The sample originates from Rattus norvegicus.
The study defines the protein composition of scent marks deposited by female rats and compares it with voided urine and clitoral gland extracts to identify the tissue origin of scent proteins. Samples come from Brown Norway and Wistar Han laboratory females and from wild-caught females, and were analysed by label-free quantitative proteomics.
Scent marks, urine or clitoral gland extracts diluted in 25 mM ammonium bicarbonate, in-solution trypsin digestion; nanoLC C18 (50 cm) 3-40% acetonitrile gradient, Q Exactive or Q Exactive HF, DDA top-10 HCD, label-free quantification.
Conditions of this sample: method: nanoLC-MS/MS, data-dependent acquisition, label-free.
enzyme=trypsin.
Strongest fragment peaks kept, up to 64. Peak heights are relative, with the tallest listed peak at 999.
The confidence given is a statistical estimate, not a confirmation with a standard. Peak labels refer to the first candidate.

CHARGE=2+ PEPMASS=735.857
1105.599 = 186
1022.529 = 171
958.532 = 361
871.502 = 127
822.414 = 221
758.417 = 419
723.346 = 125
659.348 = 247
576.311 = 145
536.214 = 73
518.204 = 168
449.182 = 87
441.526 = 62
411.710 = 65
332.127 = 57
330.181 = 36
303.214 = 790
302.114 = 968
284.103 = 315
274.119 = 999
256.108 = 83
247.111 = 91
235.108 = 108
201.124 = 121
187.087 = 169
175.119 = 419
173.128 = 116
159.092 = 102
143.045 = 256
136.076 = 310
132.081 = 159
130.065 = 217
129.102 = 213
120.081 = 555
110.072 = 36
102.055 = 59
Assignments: F immonium at 120.081 | W immonium at 159.092 | SI-CO internal at 173.128 | y(1) at 175.119 | SI internal at 201.124 | FS internal at 235.108 | VM(+15.99) internal at 247.111 | a(2) at 274.119 | b(2)-H2O at 284.103 | b(2) at 302.114 | y(2) at 303.214 | y(7)++ at 411.710 | b(3) at 449.182 | b(4)-H2O at 518.204 | b(4) at 536.214 | y(5) at 576.311 | y(6)-CH4SO at 659.348 | y(6) at 723.346 | y(7)-CH4SO at 758.417 | y(7) at 822.414 | y(8)-CH4SO at 871.502 | y(9)-CH4SO at 958.532 | y(9) at 1022.529 | y(10)-CH4SO at 1105.599
Sequence: DWFSIVM(+15.99)ASDKR (prob. 0.99)
Modified residues: oxidation on M7
Calculated monoisotopic mass: 1469.6973 Da
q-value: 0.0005
Observed mass: 1469.699 Da
Order taken from the database: D1-W2, A8-D10